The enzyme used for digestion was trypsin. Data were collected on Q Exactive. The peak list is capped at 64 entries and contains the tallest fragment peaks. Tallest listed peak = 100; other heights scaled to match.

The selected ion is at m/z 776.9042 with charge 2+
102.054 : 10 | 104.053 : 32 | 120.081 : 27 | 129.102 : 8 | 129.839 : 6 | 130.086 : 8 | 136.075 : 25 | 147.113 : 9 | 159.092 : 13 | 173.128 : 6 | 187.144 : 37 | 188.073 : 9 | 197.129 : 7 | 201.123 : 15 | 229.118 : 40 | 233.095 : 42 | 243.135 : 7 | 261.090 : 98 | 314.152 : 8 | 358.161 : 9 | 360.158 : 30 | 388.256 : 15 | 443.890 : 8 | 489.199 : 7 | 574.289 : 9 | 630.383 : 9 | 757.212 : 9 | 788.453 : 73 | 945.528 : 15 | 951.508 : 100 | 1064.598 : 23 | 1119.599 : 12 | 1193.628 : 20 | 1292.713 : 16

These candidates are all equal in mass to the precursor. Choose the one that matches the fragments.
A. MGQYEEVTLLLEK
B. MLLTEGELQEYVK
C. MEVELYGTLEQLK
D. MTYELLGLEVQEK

MEVELYGTLEQLK, labeled C. Matched b and y ions stand at 1 for A, 1 for B, 11 for C and 2 for D.

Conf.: high, 90%
Labelled peaks: 102.054 immonium E, 104.053 immonium M, 129.102 y1-H2O, 130.086 y1-NH3, 136.075 immonium Y, 147.113 y1, 201.123 internal EV-CO, 229.118 internal EV, 233.095 a2, 243.135 internal EL, 261.090 b2, 358.161 internal EVE, 360.158 b3, 388.256 y3, 489.199 b4, 630.383 y5, 788.453 y7, 951.508 y8, 1064.598 y9, 1193.628 y10, 1292.713 y11